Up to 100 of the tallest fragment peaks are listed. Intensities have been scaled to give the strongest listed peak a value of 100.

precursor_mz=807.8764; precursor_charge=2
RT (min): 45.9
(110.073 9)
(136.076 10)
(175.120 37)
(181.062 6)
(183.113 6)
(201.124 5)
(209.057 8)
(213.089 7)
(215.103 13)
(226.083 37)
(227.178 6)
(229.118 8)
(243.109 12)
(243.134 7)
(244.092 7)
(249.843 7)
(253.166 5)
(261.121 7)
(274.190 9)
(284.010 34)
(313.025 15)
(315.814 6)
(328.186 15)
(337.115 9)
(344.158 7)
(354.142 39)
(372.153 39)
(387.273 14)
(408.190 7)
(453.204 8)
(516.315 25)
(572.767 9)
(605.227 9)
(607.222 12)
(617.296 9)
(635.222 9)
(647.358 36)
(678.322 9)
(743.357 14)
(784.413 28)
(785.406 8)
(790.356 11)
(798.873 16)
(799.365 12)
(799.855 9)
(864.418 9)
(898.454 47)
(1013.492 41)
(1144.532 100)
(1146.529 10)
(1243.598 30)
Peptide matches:
  ENQVMDNHMELVR | near certain
Matched intensity: 68%
Assignments: y1 (175.120) | y2 (274.190) | y3 (387.273) | y4 (516.315) | y5 (647.358) | y6 (784.413) | y7 (898.454) | y8 (1013.492) | y9 (1144.532) | y9 2+ (572.767) | y10 (1243.598) | y12 2+ (743.357) | b2 (244.092) | b3 (372.153) | b2-H2O (226.083) | b3-H2O (354.142) | b4-H2O (453.204) | a3 (344.158) | p-H2O 2+ (798.873) | p-NH3 2+ (799.365) | int NQ (243.109) | int EL (243.134) | imm. H (110.073)

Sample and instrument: Source species: Homo sapiens. The fragments were produced by HCD.